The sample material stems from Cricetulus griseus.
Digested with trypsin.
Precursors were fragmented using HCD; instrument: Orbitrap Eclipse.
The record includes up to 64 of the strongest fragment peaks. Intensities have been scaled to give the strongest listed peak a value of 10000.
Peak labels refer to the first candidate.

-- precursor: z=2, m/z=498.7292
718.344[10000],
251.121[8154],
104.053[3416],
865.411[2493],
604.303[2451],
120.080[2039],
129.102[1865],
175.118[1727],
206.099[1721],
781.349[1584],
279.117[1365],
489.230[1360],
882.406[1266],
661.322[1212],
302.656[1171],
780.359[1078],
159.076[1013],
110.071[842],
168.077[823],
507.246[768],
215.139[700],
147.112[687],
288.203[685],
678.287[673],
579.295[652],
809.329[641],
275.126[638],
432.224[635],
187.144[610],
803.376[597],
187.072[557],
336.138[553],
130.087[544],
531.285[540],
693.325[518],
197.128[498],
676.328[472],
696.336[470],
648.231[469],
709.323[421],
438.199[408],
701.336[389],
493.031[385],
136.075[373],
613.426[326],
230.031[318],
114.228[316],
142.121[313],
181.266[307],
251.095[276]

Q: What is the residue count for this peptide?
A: A total of 10 residues.

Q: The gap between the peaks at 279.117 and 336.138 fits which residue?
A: It works out to 57.021, which fits glycine (G) (residue mass 57.021).

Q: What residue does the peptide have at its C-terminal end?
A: Arginine, R.

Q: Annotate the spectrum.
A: 104.053 -> immonium M, 120.080 -> immonium F, 159.076 -> internal-GT, 175.118 -> y1, 251.121 -> a2, 279.117 -> b2, 302.656 -> y6++, 336.138 -> b3, 432.224 -> y4-H2O, 507.246 -> y5, 604.303 -> y6, 661.322 -> y7, 718.344 -> y8, 865.411 -> y9

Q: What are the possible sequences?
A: MFGGPGTSSR - 0.99

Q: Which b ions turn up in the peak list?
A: b2 and b3.